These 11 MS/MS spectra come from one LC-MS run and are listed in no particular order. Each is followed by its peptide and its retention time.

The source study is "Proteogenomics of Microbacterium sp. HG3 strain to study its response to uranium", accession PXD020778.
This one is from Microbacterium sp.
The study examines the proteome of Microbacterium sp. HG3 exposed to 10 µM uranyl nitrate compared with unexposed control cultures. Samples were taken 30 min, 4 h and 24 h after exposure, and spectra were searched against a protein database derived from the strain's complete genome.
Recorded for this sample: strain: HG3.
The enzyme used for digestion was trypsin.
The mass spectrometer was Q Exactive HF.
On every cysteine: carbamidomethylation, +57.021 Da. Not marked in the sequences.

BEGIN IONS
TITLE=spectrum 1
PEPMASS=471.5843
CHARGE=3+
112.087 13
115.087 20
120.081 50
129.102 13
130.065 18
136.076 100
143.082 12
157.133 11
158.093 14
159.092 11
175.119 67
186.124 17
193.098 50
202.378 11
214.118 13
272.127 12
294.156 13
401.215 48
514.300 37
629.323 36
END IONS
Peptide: AAAEITNLDLPER, probability 0.99
Matched peaks: 112.09 [R-17 immonium] | 115.09 [a2] | 143.08 [b2] | 158.09 [y1-17] | 175.12 [y1] | 186.12 [a3] | 214.12 [b3] | 401.22 [y3] | 514.30 [y4] | 629.32 [y5]
Eluted at 56.4 min

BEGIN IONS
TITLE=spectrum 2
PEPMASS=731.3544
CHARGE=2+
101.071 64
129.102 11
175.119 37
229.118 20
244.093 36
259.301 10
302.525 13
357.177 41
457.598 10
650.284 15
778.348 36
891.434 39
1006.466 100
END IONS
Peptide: IDQVDLQSEMQR, probability 0.99
Matched peaks: 101.07 [Q immonium] | 175.12 [y1] | 229.12 [b2] | 244.09 [internal-DQ] | 357.18 [b3] | 650.28 [y5] | 778.35 [y6] | 891.43 [y7] | 1006.47 [y8]
Eluted at 46.8 min

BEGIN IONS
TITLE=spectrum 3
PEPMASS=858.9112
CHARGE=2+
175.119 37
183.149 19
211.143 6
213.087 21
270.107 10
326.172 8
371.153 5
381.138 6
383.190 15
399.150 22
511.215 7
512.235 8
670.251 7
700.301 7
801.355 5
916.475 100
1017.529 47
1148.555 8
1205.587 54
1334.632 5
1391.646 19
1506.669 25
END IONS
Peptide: LPDGEGMTPTSEIVDR, probability 0.99
Matched peaks: 175.12 [y1] | 183.15 [a2] | 211.14 [b2] | 213.09 [internal-PD] | 270.11 [internal-PDG] | 326.17 [b3] | 383.19 [b4] | 399.15 [internal-PDGE] | 512.24 [b5] | 700.30 [b7] | 801.36 [b8] | 916.48 [y8] | 1017.53 [y9] | 1148.56 [y10] | 1205.59 [y11] | 1334.63 [y12] | 1391.65 [y13] | 1506.67 [y14]
Eluted at 54.5 min

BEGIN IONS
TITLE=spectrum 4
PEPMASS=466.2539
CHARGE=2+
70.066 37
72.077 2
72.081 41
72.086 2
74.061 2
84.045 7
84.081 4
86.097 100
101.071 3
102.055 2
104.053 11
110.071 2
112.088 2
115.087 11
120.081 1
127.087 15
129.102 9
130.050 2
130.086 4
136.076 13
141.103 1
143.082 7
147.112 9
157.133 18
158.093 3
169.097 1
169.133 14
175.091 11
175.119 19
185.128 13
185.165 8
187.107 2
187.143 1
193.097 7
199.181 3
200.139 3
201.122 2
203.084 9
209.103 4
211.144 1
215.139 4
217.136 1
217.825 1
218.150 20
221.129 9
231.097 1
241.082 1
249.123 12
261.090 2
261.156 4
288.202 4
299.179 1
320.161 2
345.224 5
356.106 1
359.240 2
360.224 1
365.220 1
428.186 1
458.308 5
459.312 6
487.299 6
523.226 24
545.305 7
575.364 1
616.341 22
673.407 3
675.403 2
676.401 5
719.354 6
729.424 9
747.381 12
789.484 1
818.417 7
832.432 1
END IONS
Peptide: LAMEQALR, probability 0.99
Matched peaks: 84.05 [E-18 immonium] | 86.10 [L/I immonium] | 101.07 [Q immonium] | 102.06 [E immonium] | 104.05 [M immonium] | 112.09 [R-17 immonium] | 157.13 [a2] | 158.09 [y1-17] | 175.12 [y1] | 185.13 [b2] | 288.20 [y2] | 359.24 [y3] | 487.30 [y4] | 616.34 [y5] | 747.38 [y6] | 818.42 [y7]
Eluted at 35.3 min

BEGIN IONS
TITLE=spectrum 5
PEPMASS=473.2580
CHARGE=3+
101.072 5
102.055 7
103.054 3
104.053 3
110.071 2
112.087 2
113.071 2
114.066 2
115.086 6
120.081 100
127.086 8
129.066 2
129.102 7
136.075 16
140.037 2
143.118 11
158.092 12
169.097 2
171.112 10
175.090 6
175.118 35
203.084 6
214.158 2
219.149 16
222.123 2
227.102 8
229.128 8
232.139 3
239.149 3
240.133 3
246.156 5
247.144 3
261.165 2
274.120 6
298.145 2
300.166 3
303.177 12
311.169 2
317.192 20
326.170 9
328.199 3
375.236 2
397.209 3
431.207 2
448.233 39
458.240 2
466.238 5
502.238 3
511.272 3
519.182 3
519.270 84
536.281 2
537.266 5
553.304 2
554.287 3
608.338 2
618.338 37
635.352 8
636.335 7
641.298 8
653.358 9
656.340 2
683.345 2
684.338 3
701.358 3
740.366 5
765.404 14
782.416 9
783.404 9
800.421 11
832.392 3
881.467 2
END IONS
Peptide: QKAPEVFVAMAAR, probability 0.99
Matched peaks: 101.07 [a1] | 102.06 [E immonium] | 104.05 [M immonium] | 112.09 [R-17 immonium] | 120.08 [b2-18^2] | 143.12 [internal-VA-28] | 158.09 [y1-17] | 169.10 [internal-AP] | 171.11 [internal-VA] | 175.09 [internal-AM-28] | 175.12 [y1] | 203.08 [internal-AM] | 219.15 [internal-VF-28] | 227.10 [internal-PE] | 229.13 [y2-17] | 239.15 [b2-18] | 240.13 [b2-17] | 246.16 [y2] | 247.14 [internal-VF] | 274.12 [internal-AMA] | 300.17 [y3-17] | 311.17 [b3-17] | 317.19 [y3] | 326.17 [internal-PEV] | 328.20 [b3] | 397.21 [internal-APEV] | 431.21 [y4-17] | 448.23 [y4] | 502.24 [y5-17] | 519.27 [y5] | 536.28 [b5-18] | 537.27 [b5-17] | 554.29 [b5] | 618.34 [y6] | 635.35 [b6-18] | 636.34 [b6-17] | 653.36 [b6] | 765.40 [y7] | 782.42 [b7-18] | 783.40 [b7-17] | 800.42 [b7]
Eluted at 47.2 min

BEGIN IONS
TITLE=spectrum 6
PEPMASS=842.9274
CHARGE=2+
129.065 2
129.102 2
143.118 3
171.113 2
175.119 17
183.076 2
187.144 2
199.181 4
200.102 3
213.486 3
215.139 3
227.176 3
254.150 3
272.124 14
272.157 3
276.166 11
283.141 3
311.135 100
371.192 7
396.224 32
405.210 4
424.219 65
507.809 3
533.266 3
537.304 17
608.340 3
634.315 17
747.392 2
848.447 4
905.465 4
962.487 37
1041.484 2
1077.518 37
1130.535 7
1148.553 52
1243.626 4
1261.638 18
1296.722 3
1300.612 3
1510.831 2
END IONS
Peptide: [Gln->pyro-Glu]-QAQILADGGTITQETR, probability 0.99
Matched peaks: 175.12 [y1] | 183.08 [b2] | 187.14 [internal-TI-28] | 199.18 [internal-IL-28] | 200.10 [internal-AQ] | 215.14 [internal-TI] | 227.18 [internal-IL] | 276.17 [y2] | 283.14 [a3] | 311.14 [b3] | 396.22 [a4] | 405.21 [y3] | 424.22 [b4] | 533.27 [y4] | 537.30 [b5] | 608.34 [b6] | 634.32 [y5] | 747.39 [y6] | 848.45 [y7] | 905.47 [y8] | 962.49 [y9] | 1077.52 [y10] | 1130.54 [y11-18] | 1148.55 [y11] | 1243.63 [y12-18] | 1261.64 [y12]
Eluted at 75.3 min

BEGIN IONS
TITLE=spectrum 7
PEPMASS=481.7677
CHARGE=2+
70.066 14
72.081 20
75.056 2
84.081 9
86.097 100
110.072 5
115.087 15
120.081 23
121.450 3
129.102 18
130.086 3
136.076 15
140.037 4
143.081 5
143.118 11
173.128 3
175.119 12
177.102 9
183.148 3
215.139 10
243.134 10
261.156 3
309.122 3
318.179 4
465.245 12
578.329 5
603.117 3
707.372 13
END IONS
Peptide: AAIEIFGNK, probability 0.90 / AALELFGNK, probability 0.10
I/L variants: identical fragment masses.
Matched peaks (top candidate): 84.08 [K-17 immonium] | 86.10 [L/I immonium] | 115.09 [a2] | 120.08 [F immonium] | 129.10 [y1-18] | 130.09 [y1-17] | 143.08 [b2] | 215.14 [internal-IE-28] | 243.13 [internal-IE] | 261.16 [y2] | 318.18 [y3] | 465.25 [y4] | 578.33 [y5] | 707.37 [y6]
Eluted at 51.6 min

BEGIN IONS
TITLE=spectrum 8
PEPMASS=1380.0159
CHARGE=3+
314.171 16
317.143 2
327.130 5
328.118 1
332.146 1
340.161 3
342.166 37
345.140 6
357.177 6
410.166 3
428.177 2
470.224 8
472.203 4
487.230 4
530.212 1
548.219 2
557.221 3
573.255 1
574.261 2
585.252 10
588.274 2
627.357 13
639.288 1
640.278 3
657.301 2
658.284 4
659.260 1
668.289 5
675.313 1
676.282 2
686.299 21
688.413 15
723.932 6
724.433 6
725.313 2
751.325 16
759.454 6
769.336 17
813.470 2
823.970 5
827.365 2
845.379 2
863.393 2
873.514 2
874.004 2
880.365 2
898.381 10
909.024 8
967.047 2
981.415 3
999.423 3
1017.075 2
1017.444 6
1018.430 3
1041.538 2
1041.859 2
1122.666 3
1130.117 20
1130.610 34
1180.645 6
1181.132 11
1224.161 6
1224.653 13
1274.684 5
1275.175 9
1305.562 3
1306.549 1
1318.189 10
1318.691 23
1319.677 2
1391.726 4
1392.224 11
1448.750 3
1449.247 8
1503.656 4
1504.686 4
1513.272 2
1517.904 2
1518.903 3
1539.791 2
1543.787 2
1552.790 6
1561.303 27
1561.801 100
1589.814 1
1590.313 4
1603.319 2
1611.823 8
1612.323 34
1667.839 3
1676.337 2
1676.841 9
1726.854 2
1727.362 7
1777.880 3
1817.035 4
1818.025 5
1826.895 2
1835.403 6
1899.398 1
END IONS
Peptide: [Acetyl]-ADIQDTTETPQNFSTSTPETDAVEAAPRPVLSVPGAAVGR, probability 0.99
Matched peaks: 314.17 [a3] | 327.13 [internal-QDT-18] | 332.15 [internal-TTE] | 340.16 [internal-PQN] | 342.17 [b3] | 345.14 [internal-QDT] | 357.18 [internal-DIQ] | 470.22 [b4] | 472.20 [internal-DIQD] | 487.23 [internal-PQNF] | 574.26 [internal-PQNFS] | 585.25 [b5] | 627.36 [y7] | 668.29 [b6-18] | 675.31 [internal-PQNFST] | 686.30 [b6] | 688.41 [y14^2] | 723.93 [y15^2] | 724.43 [y15^2+i] | 759.45 [y16^2] | 769.34 [b7-18] | 813.47 [y9] | 823.97 [y17^2] | 873.51 [y18^2] | 898.38 [b8-18] | 909.02 [y19^2] | 999.42 [b9-18] | 1017.08 [y21^2] | 1017.44 [b9] | 1122.67 [y12] | 1130.12 [y23^2] | 1130.61 [y23^2+i] | 1180.65 [y24^2] | 1224.16 [y25^2] | 1224.65 [y25^2+i] | 1274.68 [y26^2] | 1275.18 [y26^2+i] | 1318.19 [y27^2] | 1318.69 [y27^2+i] | 1391.73 [y28^2] | 1392.22 [y28^2+i] | 1448.75 [y29^2] | 1449.25 [y29^2+i] | 1503.66 [b13] | 1517.90 [y16] | 1518.90 [y16+i] | 1552.79 [y31-17^2] | 1561.30 [y31^2] | 1603.32 [y32-17^2] | 1611.82 [y32^2] | 1667.84 [y33-17^2] | 1676.34 [y33^2] | 1726.85 [y34^2] | 1727.36 [y34^2+i] | 1817.04 [y19] | 1818.03 [y19+i]
Eluted at 89.9 min

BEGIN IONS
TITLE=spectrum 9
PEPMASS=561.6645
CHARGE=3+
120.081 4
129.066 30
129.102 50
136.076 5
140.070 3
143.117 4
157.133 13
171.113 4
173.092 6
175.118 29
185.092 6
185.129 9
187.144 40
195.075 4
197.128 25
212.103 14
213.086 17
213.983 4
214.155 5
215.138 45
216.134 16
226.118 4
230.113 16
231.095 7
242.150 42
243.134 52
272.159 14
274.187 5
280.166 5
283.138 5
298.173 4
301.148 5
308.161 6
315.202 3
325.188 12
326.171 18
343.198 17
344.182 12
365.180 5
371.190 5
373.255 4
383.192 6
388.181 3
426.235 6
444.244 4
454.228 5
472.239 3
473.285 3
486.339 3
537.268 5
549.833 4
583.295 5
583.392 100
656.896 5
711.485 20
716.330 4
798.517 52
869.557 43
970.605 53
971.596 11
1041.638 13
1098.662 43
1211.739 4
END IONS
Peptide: GALETLGATASKPLVVR, probability 0.99
Matched peaks: 129.07 [b2] | 143.12 [internal-LG-28] | 157.13 [internal-AL-28] | 171.11 [internal-LG] | 173.09 [internal-AT] | 175.12 [y1] | 185.13 [internal-AL] | 187.14 [internal-TL-28] | 197.13 [internal-TL-18] | 212.10 [internal-GAT-18] | 213.09 [internal-ET-18] | 214.16 [a3] | 215.14 [internal-TL] | 216.13 [internal-SK] | 230.11 [internal-GAT] | 231.10 [internal-ET] | 242.15 [b3] | 243.13 [internal-LE] | 272.16 [internal-TLG] | 274.19 [y2] | 301.15 [internal-GATA] | 326.17 [internal-LET-18] | 343.20 [a4] | 344.18 [internal-LET] | 371.19 [b4] | 373.26 [y3] | 444.24 [a5] | 454.23 [b5-18] | 472.24 [b5] | 486.34 [y4] | 549.83 [y11^2] | 583.39 [y5] | 656.90 [y13^2] | 711.49 [y6] | 798.52 [y7] | 869.56 [y8] | 970.61 [y9] | 1041.64 [y10] | 1098.66 [y11] | 1211.74 [y12]
Eluted at 58.0 min

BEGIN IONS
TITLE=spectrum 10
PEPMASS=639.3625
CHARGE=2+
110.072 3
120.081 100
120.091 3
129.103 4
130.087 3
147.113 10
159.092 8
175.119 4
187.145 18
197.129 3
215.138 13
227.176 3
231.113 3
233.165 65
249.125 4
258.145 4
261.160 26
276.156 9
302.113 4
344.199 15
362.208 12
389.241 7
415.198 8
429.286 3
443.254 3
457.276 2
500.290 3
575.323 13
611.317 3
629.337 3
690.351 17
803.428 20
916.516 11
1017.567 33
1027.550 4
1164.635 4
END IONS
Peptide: LFTLIDWLEK, probability 0.99
Matched peaks: 120.08 [F immonium] | 129.10 [y1-18] | 130.09 [y1-17] | 147.11 [y1] | 159.09 [W immonium] | 187.15 [internal-TL-28] | 197.13 [internal-TL-18] | 215.14 [internal-TL] | 227.18 [internal-LI] | 231.11 [internal-FT-18] | 233.17 [a2] | 249.13 [internal-FT] | 258.15 [y2-18] | 261.16 [b2] | 276.16 [y2] | 302.11 [internal-DW] | 344.20 [b3-18] | 362.21 [b3] | 389.24 [y3] | 415.20 [internal-IDW] | 443.25 [internal-TLID] | 457.28 [b4-18] | 575.32 [y4] | 690.35 [y5] | 803.43 [y6] | 916.52 [y7] | 1017.57 [y8] | 1164.64 [y9]
Eluted at 119.7 min

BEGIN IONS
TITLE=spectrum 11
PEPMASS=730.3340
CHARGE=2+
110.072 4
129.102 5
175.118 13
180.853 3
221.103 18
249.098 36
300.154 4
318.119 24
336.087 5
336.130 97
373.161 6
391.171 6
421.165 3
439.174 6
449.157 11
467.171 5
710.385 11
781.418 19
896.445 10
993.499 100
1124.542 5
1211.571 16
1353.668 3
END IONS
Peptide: [Gln->pyro-Glu]-QHSMPDASTIYAR, probability 0.99
Matched peaks: 110.07 [H immonium] | 175.12 [y1] | 221.10 [a2] | 249.10 [b2] | 318.12 [b3-18] | 336.13 [b3] | 439.17 [a4] | 449.16 [b4-18] | 467.17 [b4] | 710.39 [y6] | 781.42 [y7] | 896.45 [y8] | 993.50 [y9] | 1124.54 [y10] | 1211.57 [y11]
Eluted at 43.9 min